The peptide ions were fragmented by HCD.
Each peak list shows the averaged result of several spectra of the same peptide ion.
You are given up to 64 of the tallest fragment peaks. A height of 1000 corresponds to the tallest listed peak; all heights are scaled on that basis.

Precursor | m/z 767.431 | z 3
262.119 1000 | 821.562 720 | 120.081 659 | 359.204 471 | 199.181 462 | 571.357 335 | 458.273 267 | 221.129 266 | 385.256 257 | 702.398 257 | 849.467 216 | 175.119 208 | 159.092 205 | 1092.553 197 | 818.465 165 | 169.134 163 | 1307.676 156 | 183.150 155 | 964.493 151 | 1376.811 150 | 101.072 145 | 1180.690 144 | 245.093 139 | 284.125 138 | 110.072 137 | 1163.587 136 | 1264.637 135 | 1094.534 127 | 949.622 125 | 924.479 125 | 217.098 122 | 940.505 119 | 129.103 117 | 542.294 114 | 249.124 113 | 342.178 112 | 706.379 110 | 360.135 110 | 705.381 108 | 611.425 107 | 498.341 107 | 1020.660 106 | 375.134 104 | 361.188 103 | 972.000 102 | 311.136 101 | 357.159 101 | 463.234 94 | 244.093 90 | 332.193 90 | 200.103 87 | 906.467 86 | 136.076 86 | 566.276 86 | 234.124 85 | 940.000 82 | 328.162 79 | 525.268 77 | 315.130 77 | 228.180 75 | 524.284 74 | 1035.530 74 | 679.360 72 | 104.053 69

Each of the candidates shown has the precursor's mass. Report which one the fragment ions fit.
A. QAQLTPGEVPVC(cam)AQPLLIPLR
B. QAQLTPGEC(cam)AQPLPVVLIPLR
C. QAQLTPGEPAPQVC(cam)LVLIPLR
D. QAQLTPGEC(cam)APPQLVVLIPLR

QAQLTPGEVPVC(cam)AQPLLIPLR, listed as A. b and y ion matches: 13 for A, 7 for B, 7 for C and 7 for D.

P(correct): 0.99
Interpreted peaks: y7 at 821.562, y3 at 385.256, y1 at 175.119, y12 at 1376.811, a1 at 101.072, y10 at 1180.690, int PGE at 284.125, y8 at 949.622, b9 at 924.479, b5 at 542.294, int C(cam)AQ at 360.135, y5 at 611.425, y4 at 498.341, y9 at 1020.660, b3-17 at 311.136, int PVC(cam) at 357.159, b2 at 200.103, b9-18 at 906.467, b3 at 328.162, b5-17 at 525.268, b5-18 at 524.284